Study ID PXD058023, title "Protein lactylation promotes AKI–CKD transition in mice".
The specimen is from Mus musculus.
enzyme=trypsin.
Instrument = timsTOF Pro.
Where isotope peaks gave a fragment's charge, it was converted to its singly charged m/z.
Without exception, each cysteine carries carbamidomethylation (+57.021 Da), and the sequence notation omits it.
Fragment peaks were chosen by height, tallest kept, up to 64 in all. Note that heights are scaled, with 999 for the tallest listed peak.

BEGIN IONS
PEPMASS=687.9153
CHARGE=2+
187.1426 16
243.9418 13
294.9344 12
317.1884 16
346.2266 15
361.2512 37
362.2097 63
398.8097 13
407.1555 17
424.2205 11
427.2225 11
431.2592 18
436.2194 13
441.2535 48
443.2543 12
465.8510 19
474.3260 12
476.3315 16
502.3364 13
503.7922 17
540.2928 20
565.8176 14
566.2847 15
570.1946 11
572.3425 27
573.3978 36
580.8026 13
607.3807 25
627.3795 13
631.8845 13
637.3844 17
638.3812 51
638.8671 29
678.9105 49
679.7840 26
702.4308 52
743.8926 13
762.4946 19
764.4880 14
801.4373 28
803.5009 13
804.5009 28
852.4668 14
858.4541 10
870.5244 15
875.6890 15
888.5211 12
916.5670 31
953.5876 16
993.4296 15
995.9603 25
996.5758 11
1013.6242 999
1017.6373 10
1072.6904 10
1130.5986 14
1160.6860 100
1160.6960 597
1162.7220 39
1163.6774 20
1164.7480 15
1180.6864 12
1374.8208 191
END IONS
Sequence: TLFPLTEVIK[hydroxyisobutyryl]K
Match confidence: probable, 85%
Other contenders: none of these, outside chance, 15%
Formula: C66H111N13O18
Calculated monoisotopic mass: 1373.8170 Da
Share of listed intensity explained: 71%
Bonds covered: 9 of 10
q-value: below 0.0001
Protein match: X-ray repair cross-complementing protein 5 (Xrcc5, P27641)
Order not fixed by the main ion series: K10-K11
Marked peaks:
| m/z | ion |
|---|---|
| 187.1426 | a2 |
| 361.2512 | y2 |
| 362.2097 | b3 |
| 441.2535 | b4-H2O |
| 474.3260 | y3 |
| 572.3425 | b5 |
| 573.3978 | y4 |
| 637.3844 | y10++ |
| 678.9105 | precursor-H2O++ |
| 702.4308 | y5 |
| 803.5009 | y6 |
| 916.5670 | y7 |
| 996.5758 | b9-H2O |
| 1013.6242 | y8 |
| 1160.6960 | y9 |
| 1374.8208 | precursor |